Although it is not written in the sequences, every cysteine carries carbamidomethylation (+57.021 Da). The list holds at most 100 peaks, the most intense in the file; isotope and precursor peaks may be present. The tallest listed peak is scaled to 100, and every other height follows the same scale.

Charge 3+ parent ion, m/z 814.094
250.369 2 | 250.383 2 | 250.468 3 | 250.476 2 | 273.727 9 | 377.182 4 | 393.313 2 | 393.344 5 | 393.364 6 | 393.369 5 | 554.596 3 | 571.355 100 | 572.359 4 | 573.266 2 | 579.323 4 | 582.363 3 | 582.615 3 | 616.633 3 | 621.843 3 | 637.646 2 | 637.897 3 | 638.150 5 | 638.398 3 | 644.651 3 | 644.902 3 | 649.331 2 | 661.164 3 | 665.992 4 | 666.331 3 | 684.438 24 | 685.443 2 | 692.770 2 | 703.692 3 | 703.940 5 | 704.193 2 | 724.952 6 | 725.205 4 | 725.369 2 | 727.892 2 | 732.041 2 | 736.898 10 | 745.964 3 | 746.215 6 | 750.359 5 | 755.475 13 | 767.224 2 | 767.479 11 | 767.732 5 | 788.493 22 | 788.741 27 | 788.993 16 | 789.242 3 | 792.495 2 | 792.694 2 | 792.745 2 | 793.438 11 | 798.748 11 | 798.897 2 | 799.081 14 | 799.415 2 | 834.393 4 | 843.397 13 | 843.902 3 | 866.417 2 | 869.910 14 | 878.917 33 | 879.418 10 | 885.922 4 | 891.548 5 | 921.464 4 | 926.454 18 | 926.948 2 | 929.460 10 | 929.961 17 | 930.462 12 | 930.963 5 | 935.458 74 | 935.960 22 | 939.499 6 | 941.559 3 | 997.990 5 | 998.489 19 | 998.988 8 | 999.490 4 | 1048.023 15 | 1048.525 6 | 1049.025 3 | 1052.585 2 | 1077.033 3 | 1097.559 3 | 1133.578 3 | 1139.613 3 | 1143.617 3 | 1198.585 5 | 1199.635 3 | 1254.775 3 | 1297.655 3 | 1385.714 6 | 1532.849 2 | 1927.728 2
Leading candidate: SLAVFEDHLWVSDWAIPSVIR
Reliability: 90%
PTMs: none
Formula: C115H170N28O31
Theoretical neutral mass: 2439.2587 Da
Share of listed intensity explained: 47%
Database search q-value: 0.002
Source protein: Pro-epidermal growth factor (Egf, P01132)
Observed mass: 2439.260 Da
Ions assigned: 571.355 -> y5; 572.359 -> y5+i; 621.843 -> y11(2+); 649.331 -> b11(2+); 684.438 -> y6; 685.443 -> y6+i; 750.359 -> b13(2+); 755.475 -> y7; 834.393 -> b14-H2O(2+); 843.397 -> b14(2+); 843.902 -> b14(2+)+i; 869.910 -> b15-H2O(2+); 878.917 -> b15(2+); 879.418 -> b15(2+)+i; 926.454 -> b16-H2O(2+); 926.948 -> b16-H2O(2+)+i; 935.458 -> b16(2+); 935.960 -> b16(2+)+i; 941.559 -> y8; 1077.033 -> b19(2+); 1133.578 -> b20(2+); 1143.617 -> y10; 1198.585 -> b10; 1297.655 -> b11

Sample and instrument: Sampled organism(s): Mus musculus. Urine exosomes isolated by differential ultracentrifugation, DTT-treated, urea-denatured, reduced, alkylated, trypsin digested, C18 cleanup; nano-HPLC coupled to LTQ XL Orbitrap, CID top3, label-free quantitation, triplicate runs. Sample details: genotype: humanized sickle cell disease (Townes); material: urinary exosomes. For digestion, trypsin was used. Acquired with CID fragmentation.